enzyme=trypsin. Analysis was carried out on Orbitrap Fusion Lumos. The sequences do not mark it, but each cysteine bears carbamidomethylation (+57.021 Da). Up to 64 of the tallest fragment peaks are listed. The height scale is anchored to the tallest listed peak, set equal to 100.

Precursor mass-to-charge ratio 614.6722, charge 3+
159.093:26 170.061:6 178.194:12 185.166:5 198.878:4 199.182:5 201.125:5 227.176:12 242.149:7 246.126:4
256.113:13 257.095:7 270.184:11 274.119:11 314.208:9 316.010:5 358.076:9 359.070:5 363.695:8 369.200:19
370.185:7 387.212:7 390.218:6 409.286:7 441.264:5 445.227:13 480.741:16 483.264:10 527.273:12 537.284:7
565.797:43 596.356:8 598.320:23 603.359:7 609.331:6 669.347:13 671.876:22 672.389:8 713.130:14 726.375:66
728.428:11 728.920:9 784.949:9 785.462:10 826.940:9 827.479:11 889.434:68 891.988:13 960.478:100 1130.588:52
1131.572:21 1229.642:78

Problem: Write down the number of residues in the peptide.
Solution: The peptide is 17 residues long.

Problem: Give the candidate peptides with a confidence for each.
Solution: WSLLLVGIAYGAAHQSR (prob. 99%)

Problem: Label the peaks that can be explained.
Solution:
159.093: Imm-W
199.182: LL-CO internal
201.125: SL internal
227.176: LL internal
246.126: a2
256.113: b2-H2O
270.184: LVG internal
274.119: b2
314.208: SLL internal
363.695: y7^2
369.200: b3-H2O
387.212: b3
390.218: y3
445.227: y8^2
480.741: y9^2
527.273: y4
537.284: y10^2
565.797: y11^2
598.320: y5
669.347: y6
671.876: y13^2
726.375: y7
728.428: y14^2
784.949: y15^2
889.434: y8
960.478: y9
1130.588: y11
1229.642: y12